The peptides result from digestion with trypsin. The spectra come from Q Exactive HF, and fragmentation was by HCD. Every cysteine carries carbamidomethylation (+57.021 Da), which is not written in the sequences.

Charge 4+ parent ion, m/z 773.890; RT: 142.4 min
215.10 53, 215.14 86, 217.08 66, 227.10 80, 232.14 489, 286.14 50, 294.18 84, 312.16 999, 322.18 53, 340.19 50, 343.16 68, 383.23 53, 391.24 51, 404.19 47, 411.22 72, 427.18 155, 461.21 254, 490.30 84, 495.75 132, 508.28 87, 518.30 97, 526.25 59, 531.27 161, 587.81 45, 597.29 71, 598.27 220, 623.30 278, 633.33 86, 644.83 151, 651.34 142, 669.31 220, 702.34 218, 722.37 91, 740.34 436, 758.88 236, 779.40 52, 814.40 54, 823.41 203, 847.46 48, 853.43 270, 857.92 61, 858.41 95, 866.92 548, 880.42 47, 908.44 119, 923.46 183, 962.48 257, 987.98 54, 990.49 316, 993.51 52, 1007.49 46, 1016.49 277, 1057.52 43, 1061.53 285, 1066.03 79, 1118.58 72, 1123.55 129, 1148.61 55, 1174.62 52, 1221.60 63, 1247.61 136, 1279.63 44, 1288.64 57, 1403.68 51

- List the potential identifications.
  EPIPVDPVDVGELSELDNLAHLAAHGGDGR
Probability: 0.98
Not ruled out: none

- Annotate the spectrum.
  int(PVD) 312.16
y17++ 866.92
y2+ 232.14
y8+ 740.34
y10+ 990.49
int(PVDPVD) 623.30
y20++ 1016.49
y9+ 853.43
b9+ 962.48
y5+ 461.21
y15++ 758.88
y6+ 598.27
y7+ 669.31
y14++ 702.34
y16++ 823.41
y18++ 923.46
y11++ 531.27
int(DPVD) 427.18
y13++ 644.83
b6+ 651.34
b12+ 1247.61
y10++ 495.75
y22++ 1123.55
b5-H2O+ 518.30
y17-NH3++ 858.41
int(PVDPV) 508.28
b6-H2O+ 633.33
b2+ 227.10
y21++ 1066.03
int(VDPV) 411.22
b11+ 1118.58
int(PVDVGE) 597.29
int(LDN) 343.16
int(SE) 217.08
y24++ 1221.60
y17-H2O++ 857.92
y13+ 1288.64
y19++ 987.98
y16-H2O++ 814.40
int(VD) 215.10
y14+ 1403.68
b3+ 340.19
int(VGE) 286.14
b8+ 847.46
y4+ 404.19
y20-H2O++ 1007.49
y12++ 587.81
y21-NH3++ 1057.52